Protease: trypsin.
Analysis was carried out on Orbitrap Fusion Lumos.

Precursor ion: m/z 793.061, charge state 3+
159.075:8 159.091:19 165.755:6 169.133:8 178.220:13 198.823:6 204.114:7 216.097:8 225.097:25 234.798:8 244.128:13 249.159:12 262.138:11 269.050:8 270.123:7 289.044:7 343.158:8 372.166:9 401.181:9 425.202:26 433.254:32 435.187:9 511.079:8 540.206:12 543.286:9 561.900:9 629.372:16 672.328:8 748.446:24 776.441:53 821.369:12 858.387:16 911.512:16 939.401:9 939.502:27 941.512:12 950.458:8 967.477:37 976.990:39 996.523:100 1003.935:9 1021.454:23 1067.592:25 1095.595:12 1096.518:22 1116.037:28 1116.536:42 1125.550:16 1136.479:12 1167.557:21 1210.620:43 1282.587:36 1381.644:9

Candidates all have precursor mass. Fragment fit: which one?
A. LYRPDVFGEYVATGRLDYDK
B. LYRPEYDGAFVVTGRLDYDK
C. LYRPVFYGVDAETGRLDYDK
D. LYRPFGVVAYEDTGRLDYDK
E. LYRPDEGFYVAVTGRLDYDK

C, that is, LYRPVFYGVDAETGRLDYDK. Totals of matched b and y ions: 6 for A, 6 for B, 16 for C, 6 for D and 6 for E.

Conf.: very high
Fragment ions: y2 (262.14) | y3 (425.20) | y8 (967.48) | y9 (1096.52) | y10 (1167.56) | y11 (1282.59) | y12 (1381.64) | b3 (433.25) | b5 (629.37) | b6 (776.44) | b7 (939.50) | b8 (996.52) | b9 (1095.60) | b10 (1210.62) | b17(2+) (976.99) | b19(2+) (1116.04) | y2-H2O (244.13) | y8-NH3 (950.46) | a2 (249.16) | a6 (748.45) | a7 (911.51) | a9 (1067.59) | int(TG) (159.08) | int(GVDA) (343.16) | int(YGVD) (435.19) | b19(2+) 13C (1116.54)